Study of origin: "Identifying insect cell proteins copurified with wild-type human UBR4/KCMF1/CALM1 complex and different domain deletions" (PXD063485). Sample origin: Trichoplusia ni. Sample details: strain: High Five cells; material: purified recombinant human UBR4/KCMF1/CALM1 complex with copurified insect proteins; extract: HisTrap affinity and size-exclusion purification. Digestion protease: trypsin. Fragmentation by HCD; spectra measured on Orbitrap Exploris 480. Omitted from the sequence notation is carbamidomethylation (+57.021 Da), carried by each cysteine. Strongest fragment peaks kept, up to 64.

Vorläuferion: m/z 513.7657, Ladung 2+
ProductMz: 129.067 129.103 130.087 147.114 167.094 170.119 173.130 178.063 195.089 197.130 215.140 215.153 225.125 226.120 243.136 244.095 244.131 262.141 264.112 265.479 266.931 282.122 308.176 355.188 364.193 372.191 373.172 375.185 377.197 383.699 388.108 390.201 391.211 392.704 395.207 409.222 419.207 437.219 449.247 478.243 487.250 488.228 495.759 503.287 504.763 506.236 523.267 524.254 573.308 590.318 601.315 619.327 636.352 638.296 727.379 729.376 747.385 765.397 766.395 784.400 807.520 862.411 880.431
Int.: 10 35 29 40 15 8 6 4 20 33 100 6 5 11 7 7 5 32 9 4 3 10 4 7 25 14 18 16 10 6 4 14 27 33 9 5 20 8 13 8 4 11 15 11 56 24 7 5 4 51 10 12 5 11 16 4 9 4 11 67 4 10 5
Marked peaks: y1-18 = 129.10, y1-17 = 130.09, y1 = 147.11, GH-28 internal = 167.09, GH internal = 195.09, a2 = 215.14, b2-18 = 225.13, b2 = 243.14, QD internal = 244.10, y2-18 = 244.13, y2 = 262.14, GHS-18 internal = 264.11, GHS internal = 282.12, IGH internal = 308.18, y6-18^2 = 355.19, y6^2 = 364.19, y3-18 = 372.19, y3-17 = 373.17, y7-18^2 = 383.70, y3 = 390.20, y7^2 = 392.70, IGHS internal = 395.21, a4 = 409.22, b4-18 = 419.21, b4 = 437.22, y8^2 = 449.25, y4 = 503.29, parent-18^2 = 504.76, b5-18 = 506.24, b5 = 524.25, y5 = 590.32, b6-18 = 619.33, y6 = 727.38, b7-18 = 747.39, b7 = 765.40, y7-18 = 766.40, y7 = 784.40, b8-18 = 862.41
What it could be:
  EIGHSIQDK | 99%
Chemical formula: C43H71N13O16 | Calculated mass: 1025.5142 Da | Explained intensity: 77% | Bonds covered: 8 of 8 | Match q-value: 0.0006 | Protein match: Ankyrin-1-like isoform X1 (LOC113497879, A0A7E5VYS0) | Residues: 2212-2220 | Organism: Trichoplusia ni | Observed mass: 1025.517 Da